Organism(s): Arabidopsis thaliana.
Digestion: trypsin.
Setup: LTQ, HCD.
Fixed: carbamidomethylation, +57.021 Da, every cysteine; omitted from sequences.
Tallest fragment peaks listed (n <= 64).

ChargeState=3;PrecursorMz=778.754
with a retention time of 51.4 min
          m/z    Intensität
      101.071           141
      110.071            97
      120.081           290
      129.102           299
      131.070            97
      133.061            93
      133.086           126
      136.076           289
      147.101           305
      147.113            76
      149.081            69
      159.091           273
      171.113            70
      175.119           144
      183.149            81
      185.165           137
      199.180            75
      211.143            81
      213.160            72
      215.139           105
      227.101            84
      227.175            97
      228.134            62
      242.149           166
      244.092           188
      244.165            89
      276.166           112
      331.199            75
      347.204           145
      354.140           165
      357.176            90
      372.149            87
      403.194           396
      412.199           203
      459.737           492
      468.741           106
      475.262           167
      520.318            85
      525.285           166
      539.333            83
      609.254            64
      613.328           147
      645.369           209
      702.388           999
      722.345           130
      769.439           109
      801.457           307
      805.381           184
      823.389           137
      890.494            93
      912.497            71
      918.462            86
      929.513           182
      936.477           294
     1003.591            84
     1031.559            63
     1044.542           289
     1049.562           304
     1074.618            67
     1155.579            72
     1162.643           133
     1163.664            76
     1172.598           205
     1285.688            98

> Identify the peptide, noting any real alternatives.
- HTDPGTITLLLQDQVGGLQATR, probability 99%

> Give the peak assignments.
{"175.12": "y1", "276.17": "y2", "347.20": "y3", "475.26": "y4", "645.37": "y6", "702.39": "y7", "801.46": "y8", "929.51": "y9", "1044.54": "y10", "1172.60": "y11", "1285.69": "y12", "354.14": "b3", "722.35": "b7", "823.39": "b8", "412.20": "b8(2+)", "936.48": "b9", "468.74": "b9(2+)", "1049.56": "b10", "525.29": "b10(2+)", "1162.64": "b11", "912.50": "y9-NH3", "1155.58": "y11-NH3", "805.38": "b8-H2O", "403.19": "b8-H2O(2+)", "918.46": "b9-H2O", "459.74": "b9-H2O(2+)", "1031.56": "b10-H2O", "171.11": "int(GL)", "199.18": "int(LL-CO)", "215.14": "int(TI)", "227.18": "int(LL)", "228.13": "int(QV)", "242.15": "int(LQ)", "244.09": "int(QD)", "357.18": "int(LQD)", "372.15": "int(QDQ)", "101.07": "immonium Q", "110.07": "immonium H"}

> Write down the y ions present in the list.
y1, y2, y3, y4, y6, y7, y8, y9, y10, y11 and y12.

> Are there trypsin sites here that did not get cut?
No, none.